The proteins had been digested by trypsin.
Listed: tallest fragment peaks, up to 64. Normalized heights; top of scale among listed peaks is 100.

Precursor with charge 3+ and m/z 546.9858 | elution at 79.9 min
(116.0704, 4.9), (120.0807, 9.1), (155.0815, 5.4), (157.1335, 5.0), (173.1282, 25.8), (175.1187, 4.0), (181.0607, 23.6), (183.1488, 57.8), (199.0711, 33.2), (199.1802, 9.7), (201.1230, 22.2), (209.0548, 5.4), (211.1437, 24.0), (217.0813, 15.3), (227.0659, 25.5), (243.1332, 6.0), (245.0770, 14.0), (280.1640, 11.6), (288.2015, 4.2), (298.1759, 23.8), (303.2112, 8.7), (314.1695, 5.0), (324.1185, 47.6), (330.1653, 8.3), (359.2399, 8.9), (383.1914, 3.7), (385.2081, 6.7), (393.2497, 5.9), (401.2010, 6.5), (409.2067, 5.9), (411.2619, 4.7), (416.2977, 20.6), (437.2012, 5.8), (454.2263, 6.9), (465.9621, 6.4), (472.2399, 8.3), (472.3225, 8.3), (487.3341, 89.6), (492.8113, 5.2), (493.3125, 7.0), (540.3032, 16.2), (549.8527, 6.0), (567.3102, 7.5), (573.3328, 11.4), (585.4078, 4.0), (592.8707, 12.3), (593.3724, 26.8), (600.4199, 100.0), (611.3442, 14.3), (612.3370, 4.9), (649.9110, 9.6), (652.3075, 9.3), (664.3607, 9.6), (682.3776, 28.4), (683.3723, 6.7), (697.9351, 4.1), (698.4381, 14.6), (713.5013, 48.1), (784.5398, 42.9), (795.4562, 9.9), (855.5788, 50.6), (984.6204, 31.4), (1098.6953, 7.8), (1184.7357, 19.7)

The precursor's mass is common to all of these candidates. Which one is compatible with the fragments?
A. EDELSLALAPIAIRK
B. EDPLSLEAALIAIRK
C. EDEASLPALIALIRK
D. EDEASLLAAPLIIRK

Candidate B. b and y ions matched to peaks: 6 for A, 13 for B, 6 for C and 4 for D.

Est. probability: 0.99
Annotation: internal LS-28 173.1282 | internal PL-28 183.1488 | internal LS 201.1230 | internal PL 211.1437 | a2 217.0813 | b2-18 227.0659 | internal LE 243.1332 | b2 245.0770 | internal PLS-18 280.1640 | internal PLS 298.1759 | y2 303.2112 | internal LEA 314.1695 | b3-18 324.1185 | internal SLE 330.1653 | internal LEAA 385.2081 | internal SLEA 401.2010 | internal PLSL 411.2619 | y3 416.2977 | b4-18 437.2012 | y4 487.3341 | y9^2 492.8113 | internal PLSLE 540.3032 | y11^2 592.8707 | y5 600.4199 | y13^2 697.9351 | y6 713.5013 | y7 784.5398 | y8 855.5788 | y9 984.6204 | y11 1184.7357